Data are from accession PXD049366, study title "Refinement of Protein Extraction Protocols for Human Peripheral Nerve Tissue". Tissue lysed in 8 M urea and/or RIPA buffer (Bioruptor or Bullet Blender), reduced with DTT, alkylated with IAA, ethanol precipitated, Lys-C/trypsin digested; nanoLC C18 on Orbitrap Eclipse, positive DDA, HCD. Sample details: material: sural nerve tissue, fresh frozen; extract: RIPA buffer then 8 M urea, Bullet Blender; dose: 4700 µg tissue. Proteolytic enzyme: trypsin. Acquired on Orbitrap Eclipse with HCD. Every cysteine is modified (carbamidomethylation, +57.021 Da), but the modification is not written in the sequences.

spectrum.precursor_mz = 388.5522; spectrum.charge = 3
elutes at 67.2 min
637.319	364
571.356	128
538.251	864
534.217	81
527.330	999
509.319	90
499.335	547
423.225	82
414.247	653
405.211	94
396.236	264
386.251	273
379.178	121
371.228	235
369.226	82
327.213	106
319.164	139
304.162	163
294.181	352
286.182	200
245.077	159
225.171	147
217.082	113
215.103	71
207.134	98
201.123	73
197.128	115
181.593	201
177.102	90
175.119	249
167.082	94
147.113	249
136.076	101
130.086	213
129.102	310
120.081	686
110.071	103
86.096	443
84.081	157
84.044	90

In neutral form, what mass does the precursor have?
The calculation (m/z − 1.00728) × 3 returns 1162.635 Da.

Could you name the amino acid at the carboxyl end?
K = lysine.

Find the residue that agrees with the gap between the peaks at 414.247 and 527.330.
Gap of 113.083 observed, consistent with residue mass 113.084 for leucine or isoleucine (L/I).

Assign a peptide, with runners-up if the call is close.
RLGSLVDEFK (high)

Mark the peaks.
y1: 147.113
y2: 294.181
y3: 423.225
y4: 538.251
y5: 637.319
y5++: 319.164
b3: 327.213
b4: 414.247
b5: 527.330
y1-H2O: 129.102
y1-NH3: 130.086
y3-H2O: 405.211
b4-H2O: 396.236
b5-H2O: 509.319
a4: 386.251
a5: 499.335
internal SL: 201.123
internal VD: 215.103
internal DE-CO: 217.082
internal DE: 245.077
internal LGSL: 371.228
immonium E-H2O: 84.044
immonium K-NH3: 84.081
immonium L/I: 86.096
immonium F: 120.081

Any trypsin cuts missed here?
Uncut after R1; total 1.

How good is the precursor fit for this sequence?
The computed m/z is 388.5522; the error is therefore +0.1 ppm.

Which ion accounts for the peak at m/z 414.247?
Ion b4 is the peak at m/z 414.247: the first 4 residues (RLGS), charge 1+.